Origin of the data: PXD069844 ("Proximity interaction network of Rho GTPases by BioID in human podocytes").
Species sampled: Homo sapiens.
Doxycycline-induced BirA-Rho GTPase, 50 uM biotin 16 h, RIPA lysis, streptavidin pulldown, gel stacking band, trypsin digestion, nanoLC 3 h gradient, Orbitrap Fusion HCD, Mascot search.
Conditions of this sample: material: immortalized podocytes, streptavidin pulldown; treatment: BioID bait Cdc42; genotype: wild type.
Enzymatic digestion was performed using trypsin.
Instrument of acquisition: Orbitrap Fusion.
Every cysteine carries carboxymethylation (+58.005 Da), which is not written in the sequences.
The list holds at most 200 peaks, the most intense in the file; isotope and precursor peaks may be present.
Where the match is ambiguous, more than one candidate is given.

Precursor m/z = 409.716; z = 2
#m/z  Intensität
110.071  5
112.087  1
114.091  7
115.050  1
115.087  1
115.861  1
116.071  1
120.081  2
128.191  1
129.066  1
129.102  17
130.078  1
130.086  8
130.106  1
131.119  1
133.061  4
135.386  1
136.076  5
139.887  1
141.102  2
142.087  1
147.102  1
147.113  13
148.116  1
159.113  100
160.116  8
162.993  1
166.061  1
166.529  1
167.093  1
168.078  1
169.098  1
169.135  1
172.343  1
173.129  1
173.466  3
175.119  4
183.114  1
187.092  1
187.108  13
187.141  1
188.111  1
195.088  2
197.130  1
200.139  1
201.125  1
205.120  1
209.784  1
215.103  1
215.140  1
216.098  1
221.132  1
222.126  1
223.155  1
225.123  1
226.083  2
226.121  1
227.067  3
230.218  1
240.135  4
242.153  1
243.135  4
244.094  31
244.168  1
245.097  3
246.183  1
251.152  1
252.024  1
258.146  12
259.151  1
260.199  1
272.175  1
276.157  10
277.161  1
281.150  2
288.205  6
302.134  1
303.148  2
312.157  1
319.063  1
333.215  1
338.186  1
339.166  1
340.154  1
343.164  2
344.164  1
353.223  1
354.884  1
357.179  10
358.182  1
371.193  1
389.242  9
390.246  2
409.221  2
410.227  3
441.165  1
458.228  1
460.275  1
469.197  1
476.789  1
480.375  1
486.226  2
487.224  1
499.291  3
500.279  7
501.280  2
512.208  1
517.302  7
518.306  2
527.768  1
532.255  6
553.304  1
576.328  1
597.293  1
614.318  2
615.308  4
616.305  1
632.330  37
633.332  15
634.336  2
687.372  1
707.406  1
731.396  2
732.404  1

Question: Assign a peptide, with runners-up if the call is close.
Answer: {"SVDQLEK": "99%"}

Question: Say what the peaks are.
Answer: 147.113 (y1), 276.157 (y2), 389.242 (y3), 517.302 (y4), 632.330 (y5), 731.396 (y6), 187.108 (b2), 302.134 (b3), 129.102 (y1-H2O), 130.086 (y1-NH3), 258.146 (y2-H2O), 499.291 (y4-H2O), 500.279 (y4-NH3), 614.318 (y5-H2O), 615.308 (y5-NH3), 169.098 (b2-H2O), 159.113 (a2), 215.103 (int VD), 215.140 (int LE-CO), 216.098 (int DQ-CO), 225.123 (int LE-H2O), 242.153 (int QL), 243.135 (int LE), 244.094 (int DQ), 343.164 (int VDQ), 357.179 (int DQL), 371.193 (int QLE), 130.106 (y1-H2O isotope), 148.116 (y1 isotope), 160.116 (a2 isotope), 188.111 (b2 isotope), 245.097 (int DQ isotope), 259.151 (y2-H2O isotope), 277.161 (y2 isotope), 358.182 (int DQL isotope), 390.246 (y3 isotope), 501.280 (y4-NH3 isotope), 518.306 (y4 isotope), 633.332 (y5 isotope), 634.336 (y5 2nd isotope), 732.404 (y6 isotope)

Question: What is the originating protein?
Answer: RNA cytidine acetyltransferase (NAT10, Q9H0A0), residues 876 to 882.

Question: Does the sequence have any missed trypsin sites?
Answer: Missed sites: 0.

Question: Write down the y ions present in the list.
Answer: y1, y2, y3, y4, y5 and y6.

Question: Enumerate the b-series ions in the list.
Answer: b2 and b3.